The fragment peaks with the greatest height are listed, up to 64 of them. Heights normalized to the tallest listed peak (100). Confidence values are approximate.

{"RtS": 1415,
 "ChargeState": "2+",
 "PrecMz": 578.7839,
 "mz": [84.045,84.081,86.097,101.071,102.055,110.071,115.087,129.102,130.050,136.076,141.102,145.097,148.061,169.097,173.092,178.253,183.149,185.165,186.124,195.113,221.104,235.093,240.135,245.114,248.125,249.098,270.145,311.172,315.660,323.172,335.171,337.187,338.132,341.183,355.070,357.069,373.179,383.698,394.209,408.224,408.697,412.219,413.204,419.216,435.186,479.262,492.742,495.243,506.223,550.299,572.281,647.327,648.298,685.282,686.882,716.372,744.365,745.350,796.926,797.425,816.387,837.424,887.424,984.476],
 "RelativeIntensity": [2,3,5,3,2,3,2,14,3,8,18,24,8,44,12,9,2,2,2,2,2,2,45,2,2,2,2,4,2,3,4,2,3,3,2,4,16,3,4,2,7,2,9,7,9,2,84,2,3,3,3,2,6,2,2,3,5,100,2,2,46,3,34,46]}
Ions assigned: {"y3+": 338.132, "y4+": 435.186, "y5+": 506.223, "y7+": 648.298, "y8+": 745.350, "y9+": 816.387, "y10+": 887.424, "y11+": 984.476, "b2+": 173.092, "b3+": 270.145, "b4+": 341.183, "b5+": 412.219, "b4-H2O+": 323.172, "b5-H2O+": 394.209, "a2+": 145.097, "internal AP-CO": 141.102, "internal AP": 169.097, "internal PP": 195.113, "internal APA": 240.135, "internal APAA": 311.172, "internal PAAP": 337.187, "internal PAAPA": 408.224, "internal PAAPAA": 479.262}
Best match: TAPAAPAAAPPAE plus a sodium ion in place of a proton (+21.982 Da), site not determined, probability 90%
Protein match: Histone H1.2 (H1-2, P16403); Protein positions: 4-16

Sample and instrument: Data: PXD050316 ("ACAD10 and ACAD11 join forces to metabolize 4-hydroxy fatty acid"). This sample is of Homo sapiens origin. The sample: material: cell lysate affinity pull-down; extract: anti-HA pull-down. Proteins were proteolysed with Glu-C. Instrument = Orbitrap Fusion Lumos; fragmentation = HCD.